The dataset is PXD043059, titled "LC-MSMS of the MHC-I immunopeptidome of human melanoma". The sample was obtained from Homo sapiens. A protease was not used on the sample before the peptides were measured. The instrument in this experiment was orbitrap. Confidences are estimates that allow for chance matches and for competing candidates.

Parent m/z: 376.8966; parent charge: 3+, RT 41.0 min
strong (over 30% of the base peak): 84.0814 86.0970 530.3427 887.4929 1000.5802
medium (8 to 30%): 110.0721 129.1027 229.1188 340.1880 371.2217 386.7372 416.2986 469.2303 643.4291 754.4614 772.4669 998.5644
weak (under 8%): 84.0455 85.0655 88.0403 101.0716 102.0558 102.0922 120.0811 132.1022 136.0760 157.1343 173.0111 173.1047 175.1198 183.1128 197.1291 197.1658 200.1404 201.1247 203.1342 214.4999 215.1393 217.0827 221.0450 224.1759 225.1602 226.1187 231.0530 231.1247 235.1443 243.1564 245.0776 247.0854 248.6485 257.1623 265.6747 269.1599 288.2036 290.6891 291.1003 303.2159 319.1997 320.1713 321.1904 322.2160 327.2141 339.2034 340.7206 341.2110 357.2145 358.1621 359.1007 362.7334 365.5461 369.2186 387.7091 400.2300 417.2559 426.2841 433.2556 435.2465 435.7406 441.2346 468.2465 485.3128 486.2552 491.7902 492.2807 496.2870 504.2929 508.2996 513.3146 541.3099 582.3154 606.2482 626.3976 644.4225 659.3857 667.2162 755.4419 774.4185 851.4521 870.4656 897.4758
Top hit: KLDELNKRL
P(correct): 99%
Monoisotopic mass: 1127.6663 Da
Intensity explained: 71%
Bond coverage: 8 of 8
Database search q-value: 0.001
Protein: Autotaxin (ENPP2, Q13822)
Taxon: Homo sapiens
Observed mass: 1127.668 Da
Peaks accounted for: 84.0455 [imm. E-H2O], 84.0814 [imm. K-NH3], 86.0970 [imm. L/I], 88.0403 [imm. D], 102.0558 [imm. E], 132.1022 [y1], 200.1404 [y3-NH3++], 201.1247 [LD-CO internal], 217.0827 [DE-CO internal], 224.1759 [b2-H2O], 225.1602 [b2-NH3], 229.1188 [LD internal], 245.0776 [DE internal], 257.1623 [y4-NH3++], 265.6747 [y4++], 288.2036 [y2], 322.2160 [y5++], 339.2034 [b3-H2O], 340.1880 [b3-NH3], 357.2145 [b3], 358.1621 [LDE internal], 371.2217 [p-NH3+++], 386.7372 [y6++], 416.2986 [y3], 435.2465 [y7-H2O++], 435.7406 [y7-NH3++], 468.2465 [b4-H2O], 469.2303 [b4-NH3], 486.2552 [b4], 491.7902 [y8-H2O++], 492.2807 [y8-NH3++], 513.3146 [y4-NH3], 530.3427 [y4], 582.3154 [b5-NH3], 626.3976 [y5-NH3], 643.4291 [y5], 754.4614 [y6-H2O], 755.4419 [y6-NH3], 772.4669 [y6], 870.4656 [y7-NH3], 887.4929 [y7], 1000.5802 [y8]